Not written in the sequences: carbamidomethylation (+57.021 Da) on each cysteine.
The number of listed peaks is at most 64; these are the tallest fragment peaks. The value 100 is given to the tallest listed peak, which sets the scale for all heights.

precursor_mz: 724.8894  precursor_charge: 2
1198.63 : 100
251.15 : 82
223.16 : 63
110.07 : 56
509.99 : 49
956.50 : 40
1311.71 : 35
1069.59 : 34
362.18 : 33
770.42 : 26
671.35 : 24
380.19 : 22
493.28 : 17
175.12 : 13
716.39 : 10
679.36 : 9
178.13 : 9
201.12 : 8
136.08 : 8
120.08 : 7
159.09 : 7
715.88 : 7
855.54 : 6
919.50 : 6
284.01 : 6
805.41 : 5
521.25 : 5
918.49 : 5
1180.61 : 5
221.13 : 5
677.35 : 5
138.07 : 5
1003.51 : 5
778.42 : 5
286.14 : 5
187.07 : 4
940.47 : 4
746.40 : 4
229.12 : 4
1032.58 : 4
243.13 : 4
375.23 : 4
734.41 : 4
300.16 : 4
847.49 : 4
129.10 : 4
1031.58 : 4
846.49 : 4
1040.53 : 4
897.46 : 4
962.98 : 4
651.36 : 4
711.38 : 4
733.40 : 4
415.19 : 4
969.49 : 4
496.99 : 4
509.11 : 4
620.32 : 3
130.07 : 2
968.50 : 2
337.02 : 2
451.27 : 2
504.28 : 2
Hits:
1. HLELWVGYYIR	0.99
Molecular formula: C71H101N17O16; Calculated mass: 1447.7612 Da; Bonds covered: 8 of 10; Observed mass: 1447.764 Da; Order not shown by the fragments: G7-Y8, Y9-I10
Fragment matches: 175.12 [y1 +R]; 451.27 [y3 +YI]; 671.35 [y5 +GY]; 770.42 [y6 +V]; 956.50 [y7 +W]; 1069.59 [y8 +L]; 1198.63 [y9 +E]; 1311.71 [y10 +L]; 251.15 [b2 +HL]; 380.19 [b3 +E]; 493.28 [b4 +L]; 679.36 [b5 +W]; 778.42 [b6 +V]; 1180.61 [y9-18]; 362.18 [b3-18]; 223.16 [a2]; 651.36 [a5]; 715.88 [prec-18^2]; 243.13 [LE internal]; 110.07 [immonium H]; 136.08 [immonium Y]; 159.09 [immonium W]; 716.39 [prec-18^2+i]

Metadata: Derived from Homo sapiens. Digestion protease: trypsin. Fragment ions were generated by HCD.